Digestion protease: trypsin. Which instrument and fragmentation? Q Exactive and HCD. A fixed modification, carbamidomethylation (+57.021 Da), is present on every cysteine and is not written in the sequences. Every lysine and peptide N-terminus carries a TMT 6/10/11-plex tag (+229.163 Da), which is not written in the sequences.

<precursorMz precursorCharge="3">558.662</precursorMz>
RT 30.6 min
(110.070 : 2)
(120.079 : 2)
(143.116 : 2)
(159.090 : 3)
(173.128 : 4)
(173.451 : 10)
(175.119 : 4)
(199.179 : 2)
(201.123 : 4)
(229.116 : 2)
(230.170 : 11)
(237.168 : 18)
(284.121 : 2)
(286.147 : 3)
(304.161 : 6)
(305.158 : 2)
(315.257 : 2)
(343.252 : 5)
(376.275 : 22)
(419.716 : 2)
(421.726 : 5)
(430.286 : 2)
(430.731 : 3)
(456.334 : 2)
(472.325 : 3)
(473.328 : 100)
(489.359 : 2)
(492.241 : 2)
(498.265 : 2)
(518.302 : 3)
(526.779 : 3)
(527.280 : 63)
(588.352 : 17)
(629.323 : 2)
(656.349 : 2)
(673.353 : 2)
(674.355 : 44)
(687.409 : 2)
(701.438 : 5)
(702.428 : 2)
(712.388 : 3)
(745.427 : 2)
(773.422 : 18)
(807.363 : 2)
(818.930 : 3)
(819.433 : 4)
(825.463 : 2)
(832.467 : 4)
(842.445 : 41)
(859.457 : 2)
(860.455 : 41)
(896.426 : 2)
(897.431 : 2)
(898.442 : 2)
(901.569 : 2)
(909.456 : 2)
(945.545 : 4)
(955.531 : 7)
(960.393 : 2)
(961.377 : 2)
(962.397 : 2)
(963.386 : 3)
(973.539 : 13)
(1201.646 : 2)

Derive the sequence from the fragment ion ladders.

A precursor at m/z 558.662 with charge 3+ means a neutral mass of 1672.964 Da.

y series, C-terminal end first, starting from the mass of water plus a proton (19.018):
y1 376.275: +357.257 = K(+229.16)
y2 473.328: +97.053 = P
y3 588.352: +115.024 = D
y4 701.438: +113.086 = L/I
Step from the last y ion to MH+: 972.53 = an unassigned stretch

We read the b series from the N-terminus, starting from a proton (1.007):
b1 343.252: +342.245 = L/I with the terminal +229.16
b2 430.286: +87.034 = S
b4 674.355: +244.069 = a gap that may be D + E, or M(+15.99) + P (this step gives no order)
b5 773.422: +99.067 = V
b6 860.455: +87.033 = S
b7 973.539: +113.084 = L/I
b9 1201.646: +228.107 = a gap that may be D + L/I, or E + V, or M + P (this step gives no order)
MH+ - H2O - last b ion: 454.31 = a gap that may be K(+229.16) + P (this step gives no order)

Combined: LS[244.069]VSLLDPK. These steps give only the mass of each gap. Mass does not tell L from I, so L stands for either.

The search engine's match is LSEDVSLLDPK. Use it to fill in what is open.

The gap of 244.069 is ED, calculated 244.070.
The whole peptide comes to 1672.965 Da, against 1672.964 measured.

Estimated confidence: 0.99
Fragment matches: 376.275 [y1] | 473.328 [y2] | 237.168 [y2++] | 588.352 [y3] | 701.438 [y4] | 343.252 [b1] | 430.286 [b2] | 674.355 [b4] | 773.422 [b5] | 860.455 [b6] | 973.539 [b7] | 1201.646 [b9] | 656.349 [b4-H2O] | 842.445 [b6-H2O] | 955.531 [b7-H2O] | 315.257 [a1] | 745.427 [a5] | 945.545 [a7] | 173.128 [int. SL-CO] | 201.123 [int. SL] | 229.116 [int. LD] | 230.170 [whole tag]